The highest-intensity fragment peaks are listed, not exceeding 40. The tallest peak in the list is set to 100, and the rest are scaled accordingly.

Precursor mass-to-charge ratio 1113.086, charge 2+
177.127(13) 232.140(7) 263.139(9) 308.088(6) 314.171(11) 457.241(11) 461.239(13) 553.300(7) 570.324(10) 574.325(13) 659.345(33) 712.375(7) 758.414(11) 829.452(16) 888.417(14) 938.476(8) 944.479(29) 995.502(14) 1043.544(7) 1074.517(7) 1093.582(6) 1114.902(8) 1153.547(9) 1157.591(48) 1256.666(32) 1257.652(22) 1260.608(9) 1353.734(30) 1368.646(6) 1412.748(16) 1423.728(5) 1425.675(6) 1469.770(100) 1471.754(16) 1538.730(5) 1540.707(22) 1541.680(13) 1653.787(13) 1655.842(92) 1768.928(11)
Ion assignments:
y2+	232.140
EAL internal	314.171
b5+	457.241
b6-NH3+	553.300
b6+	570.324
y7+	659.345
y8+	758.414
y9+	829.452
y10+	944.479
y11+	1043.544
y12+	1157.591
y13+	1256.666
y14+	1412.748
y15+	1469.770
y16+	1655.842
y17+	1768.928
First choice: TAVNALWGK[+27.9949]VNVDAVGGEALGR [strong]
Matched intensity: 62%
Backbone bonds with an ion: 12 of 21
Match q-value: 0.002
Species: Homo sapiens
Neutral mass: 2224.157 Da
Stretches of unproven order: T1-A5, G16-L20, G21-R22

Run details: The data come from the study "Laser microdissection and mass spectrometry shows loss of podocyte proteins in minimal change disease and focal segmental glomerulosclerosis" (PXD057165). This sample is of Homo sapiens origin. Experimental condition: material: kidney glomeruli (laser-microdissected, FFPE biopsy); clinical group: minimal change disease. Enzymatic digestion was performed using trypsin. Tandem mass spectra were obtained on Q Exactive.